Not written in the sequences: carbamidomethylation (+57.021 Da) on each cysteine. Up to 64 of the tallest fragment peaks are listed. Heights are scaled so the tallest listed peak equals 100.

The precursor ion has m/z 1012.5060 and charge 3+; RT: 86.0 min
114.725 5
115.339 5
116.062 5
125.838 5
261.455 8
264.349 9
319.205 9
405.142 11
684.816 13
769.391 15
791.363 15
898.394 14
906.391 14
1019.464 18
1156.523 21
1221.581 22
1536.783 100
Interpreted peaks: 684.816 b12-H2O++, 791.363 y7, 906.391 y8, 1019.464 y9, 1156.523 y10, 1221.581 b11-CH4SO, 1536.783 y14
Candidates:
1) M[Oxidation]VEGLM[Oxidation]HDLNITIPVAIHLDHGSSFEK - about even, 60%
Observed mass: 3034.496 Da

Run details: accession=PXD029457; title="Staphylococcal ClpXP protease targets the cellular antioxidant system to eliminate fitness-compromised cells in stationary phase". Taxon: Staphylococcus aureus. Digestion protease: trypsin. Run on Orbitrap Fusion Lumos.